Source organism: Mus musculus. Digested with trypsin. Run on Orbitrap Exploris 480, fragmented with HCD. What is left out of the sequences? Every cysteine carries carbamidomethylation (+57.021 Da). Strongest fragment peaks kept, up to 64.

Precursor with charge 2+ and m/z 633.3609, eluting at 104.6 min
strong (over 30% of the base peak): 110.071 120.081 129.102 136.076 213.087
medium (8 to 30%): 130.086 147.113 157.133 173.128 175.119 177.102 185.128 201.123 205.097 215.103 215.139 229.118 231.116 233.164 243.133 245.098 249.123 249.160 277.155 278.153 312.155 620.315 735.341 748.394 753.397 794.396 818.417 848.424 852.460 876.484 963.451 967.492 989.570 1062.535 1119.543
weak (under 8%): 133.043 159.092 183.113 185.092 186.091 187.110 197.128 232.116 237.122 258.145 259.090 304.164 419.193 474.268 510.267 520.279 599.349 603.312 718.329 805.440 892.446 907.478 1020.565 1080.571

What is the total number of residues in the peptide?
10 residues in total.

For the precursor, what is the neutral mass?
1264.707 Da, from (m/z − 1.00728) × 2.

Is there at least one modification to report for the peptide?
No modification to report.

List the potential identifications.
LYIKDILEMK
Confidence in the match: very high

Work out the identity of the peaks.
* 147.113 = y(1)
* 278.153 = y(2)
* 520.279 = y(4)
* 748.394 = y(6)
* 876.484 = y(7)
* 989.570 = y(8)
* 277.155 = b(2)
* 129.102 = y(1)-H2O
* 130.086 = y(1)-NH3
* 249.160 = a(2)
* 136.076 = imm(Y)
Probably co-isolated: FGVDLDASTWR/2 at m/z 633.81, with y(1) 175.119, b(2) 205.097, b(3) 304.164, b(4) 419.193, y(5) 620.315, y(6) 735.341, y(7) 848.424, y(8) 963.451, y(10) 1119.543